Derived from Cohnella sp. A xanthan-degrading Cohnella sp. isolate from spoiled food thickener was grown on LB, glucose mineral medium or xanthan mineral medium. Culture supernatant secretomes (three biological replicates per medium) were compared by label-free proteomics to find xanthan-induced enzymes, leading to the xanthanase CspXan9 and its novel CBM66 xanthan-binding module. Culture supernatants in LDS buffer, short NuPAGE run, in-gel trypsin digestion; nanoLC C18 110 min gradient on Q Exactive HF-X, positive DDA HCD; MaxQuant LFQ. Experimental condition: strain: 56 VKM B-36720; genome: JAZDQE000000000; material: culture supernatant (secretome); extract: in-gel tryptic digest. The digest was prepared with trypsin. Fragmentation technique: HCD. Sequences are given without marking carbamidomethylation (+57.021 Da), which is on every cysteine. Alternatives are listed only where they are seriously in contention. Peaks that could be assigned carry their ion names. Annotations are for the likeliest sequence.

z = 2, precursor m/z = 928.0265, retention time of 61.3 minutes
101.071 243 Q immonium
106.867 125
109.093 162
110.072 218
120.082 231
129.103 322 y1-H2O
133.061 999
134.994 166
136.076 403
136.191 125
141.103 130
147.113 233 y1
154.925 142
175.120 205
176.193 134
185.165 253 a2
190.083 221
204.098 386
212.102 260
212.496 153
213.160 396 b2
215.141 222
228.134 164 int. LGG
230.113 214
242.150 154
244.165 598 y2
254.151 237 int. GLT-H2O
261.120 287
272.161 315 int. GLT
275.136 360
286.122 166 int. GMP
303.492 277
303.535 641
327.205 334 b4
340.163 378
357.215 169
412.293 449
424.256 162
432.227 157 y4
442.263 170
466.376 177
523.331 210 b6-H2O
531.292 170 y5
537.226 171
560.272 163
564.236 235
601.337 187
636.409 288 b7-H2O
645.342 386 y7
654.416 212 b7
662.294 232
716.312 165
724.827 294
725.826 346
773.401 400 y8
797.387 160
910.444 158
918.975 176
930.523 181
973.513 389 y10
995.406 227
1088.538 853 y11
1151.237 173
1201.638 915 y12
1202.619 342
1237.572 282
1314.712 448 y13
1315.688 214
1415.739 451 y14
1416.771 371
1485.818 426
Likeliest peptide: VLGGLTLLDTVQGGVGMPK (almost certain)
Modified residues: none
Cleavages seen: 13 of 18
Order not fixed by the main ion series: V1-L2, T10-V11, G16-M17